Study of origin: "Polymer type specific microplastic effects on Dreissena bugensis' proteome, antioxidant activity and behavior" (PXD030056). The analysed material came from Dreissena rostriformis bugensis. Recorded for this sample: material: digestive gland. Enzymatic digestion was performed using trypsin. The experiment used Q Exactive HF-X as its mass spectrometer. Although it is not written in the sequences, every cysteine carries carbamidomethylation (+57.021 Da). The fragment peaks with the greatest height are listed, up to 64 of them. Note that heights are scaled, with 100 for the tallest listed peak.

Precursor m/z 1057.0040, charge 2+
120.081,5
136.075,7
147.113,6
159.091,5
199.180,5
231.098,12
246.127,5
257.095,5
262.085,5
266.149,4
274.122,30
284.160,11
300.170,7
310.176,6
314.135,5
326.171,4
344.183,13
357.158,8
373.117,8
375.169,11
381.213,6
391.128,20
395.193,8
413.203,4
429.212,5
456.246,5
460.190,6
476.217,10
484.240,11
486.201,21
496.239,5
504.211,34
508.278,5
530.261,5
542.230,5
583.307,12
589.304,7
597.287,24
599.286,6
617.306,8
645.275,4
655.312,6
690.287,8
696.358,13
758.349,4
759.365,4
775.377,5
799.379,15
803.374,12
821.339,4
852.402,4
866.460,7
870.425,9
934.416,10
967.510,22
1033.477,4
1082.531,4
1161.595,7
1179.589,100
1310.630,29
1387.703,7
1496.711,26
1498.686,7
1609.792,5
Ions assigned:
m/z 147.113: y1
m/z 310.176: y2
m/z 381.213: y3
m/z 496.239: y4
m/z 597.287: y5
m/z 696.358: y6
m/z 866.460: y8
m/z 967.510: y9
m/z 1082.531: y10
m/z 1179.589: y11
m/z 1310.630: y12
m/z 1496.711: y13
m/z 1609.792: y14
m/z 274.122: b2
m/z 375.169: b3
m/z 504.211: b4
m/z 803.374: b6
m/z 934.416: b7
m/z 357.158: b3-H2O
m/z 486.201: b4-H2O
m/z 599.286: b5-H2O
m/z 246.127: a2
m/z 476.217: a4
m/z 775.377: a6
m/z 231.098: internal TE
m/z 262.085: internal CT
m/z 300.170: internal IW
m/z 314.135: internal PDT
m/z 326.171: internal TEI-H2O
m/z 344.183: internal TEI
m/z 373.117: internal CTE-H2O
m/z 391.128: internal CTE
m/z 429.212: internal EIW
m/z 484.240: internal PDTGL
m/z 530.261: internal TEIW
m/z 583.307: internal PDTGLV
m/z 136.075: imm. Y
m/z 159.091: imm. W
Rank 1: LCTEIWMPDTGLVTDAYK
Certainty: 99%
Formula: C94H145N21O30S2; Calculated mass: 2111.9908 Da; Backbone bonds with an ion: 15 of 17; Protein match: long-chain-fatty-acid--CoA ligase (DPMN_141813, A0A9D4GAP9); Position in protein: 673-690; Measured neutral mass: 2111.993 Da